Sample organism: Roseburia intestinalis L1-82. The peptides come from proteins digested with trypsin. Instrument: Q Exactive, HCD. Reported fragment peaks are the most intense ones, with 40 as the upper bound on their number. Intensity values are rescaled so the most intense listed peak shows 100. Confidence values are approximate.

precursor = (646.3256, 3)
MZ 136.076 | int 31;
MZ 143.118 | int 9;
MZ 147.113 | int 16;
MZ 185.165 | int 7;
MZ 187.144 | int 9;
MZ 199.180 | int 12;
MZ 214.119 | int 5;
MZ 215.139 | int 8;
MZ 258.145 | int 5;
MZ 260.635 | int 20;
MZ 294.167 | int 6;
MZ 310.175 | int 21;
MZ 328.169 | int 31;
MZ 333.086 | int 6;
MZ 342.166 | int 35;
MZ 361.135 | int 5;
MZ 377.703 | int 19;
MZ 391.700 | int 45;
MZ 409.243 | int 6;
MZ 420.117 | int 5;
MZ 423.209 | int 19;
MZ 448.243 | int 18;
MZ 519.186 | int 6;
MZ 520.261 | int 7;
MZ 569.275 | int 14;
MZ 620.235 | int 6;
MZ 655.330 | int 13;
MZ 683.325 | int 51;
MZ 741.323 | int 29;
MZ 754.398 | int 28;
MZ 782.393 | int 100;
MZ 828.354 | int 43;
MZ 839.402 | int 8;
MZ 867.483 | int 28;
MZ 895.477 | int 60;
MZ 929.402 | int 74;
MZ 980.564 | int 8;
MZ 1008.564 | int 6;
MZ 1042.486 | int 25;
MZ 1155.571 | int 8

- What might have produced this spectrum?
  RHEPYVIITSGDC[Carbamidomethyl]VYK
Confidence: 99%

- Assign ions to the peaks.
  {"y1+": 147.113, "y2+": 310.175, "y3+": 409.243, "y4+": 569.275, "y6+": 741.323, "y7+": 828.354, "y8+": 929.402, "y9+": 1042.486, "y10+": 1155.571, "b2+": 294.167, "b3+": 423.209, "b4+": 520.261, "b4++": 260.635, "b5+": 683.325, "b5++": 342.166, "b6+": 782.393, "b6++": 391.700, "b7+": 895.477, "b7++": 448.243, "b8+": 1008.564, "a5+": 655.330, "a6+": 754.398, "a7+": 867.483, "a8+": 980.564, "int IT-CO": 187.144, "int IT": 215.139, "int GDC[Carbamidomethyl]": 333.086, "int TSGD": 361.135, "int SGDC[Carbamidomethyl]": 420.117, "Imm-Y": 136.076}

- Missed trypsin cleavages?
  1: after R1.